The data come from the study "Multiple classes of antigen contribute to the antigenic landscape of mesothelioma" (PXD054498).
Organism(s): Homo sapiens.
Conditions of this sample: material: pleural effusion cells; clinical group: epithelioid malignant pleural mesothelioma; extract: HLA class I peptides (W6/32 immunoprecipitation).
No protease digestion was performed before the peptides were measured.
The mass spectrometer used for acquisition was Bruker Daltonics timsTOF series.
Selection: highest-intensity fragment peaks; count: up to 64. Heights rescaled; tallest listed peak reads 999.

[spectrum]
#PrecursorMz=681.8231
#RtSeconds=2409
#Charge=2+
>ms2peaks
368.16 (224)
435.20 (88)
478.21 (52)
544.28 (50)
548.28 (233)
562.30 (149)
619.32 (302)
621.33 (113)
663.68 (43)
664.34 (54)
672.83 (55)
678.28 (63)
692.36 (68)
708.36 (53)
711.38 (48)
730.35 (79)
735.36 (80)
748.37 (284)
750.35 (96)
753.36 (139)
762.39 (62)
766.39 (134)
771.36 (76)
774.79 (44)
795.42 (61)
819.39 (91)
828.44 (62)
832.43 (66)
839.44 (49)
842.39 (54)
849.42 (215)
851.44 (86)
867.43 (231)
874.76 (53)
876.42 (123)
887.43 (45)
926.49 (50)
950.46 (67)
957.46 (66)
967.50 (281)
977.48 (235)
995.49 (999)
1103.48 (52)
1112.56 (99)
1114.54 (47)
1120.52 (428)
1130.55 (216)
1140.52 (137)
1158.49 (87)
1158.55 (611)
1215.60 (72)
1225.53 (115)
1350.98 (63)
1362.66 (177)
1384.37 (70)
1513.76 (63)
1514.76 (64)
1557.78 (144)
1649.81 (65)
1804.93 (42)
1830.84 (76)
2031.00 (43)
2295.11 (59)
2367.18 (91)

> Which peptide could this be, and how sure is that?
EIYRFGTQYW
Estimated confidence: 0.99

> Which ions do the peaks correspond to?
m/z 368.16: y2
m/z 957.46: y7
m/z 1120.52: y8
m/z 562.30: b4
m/z 766.39: b6
m/z 867.43: b7
m/z 995.49: b8
m/z 1158.55: b9
m/z 1103.48: y8-NH3
m/z 1215.60: y9-H2O
m/z 544.28: b4-H2O
m/z 849.42: b7-H2O
m/z 977.48: b8-H2O
m/z 839.44: a7
m/z 967.50: a8
m/z 1130.55: a9
m/z 672.83: precursor-H2O(2+)
m/z 1362.66: precursor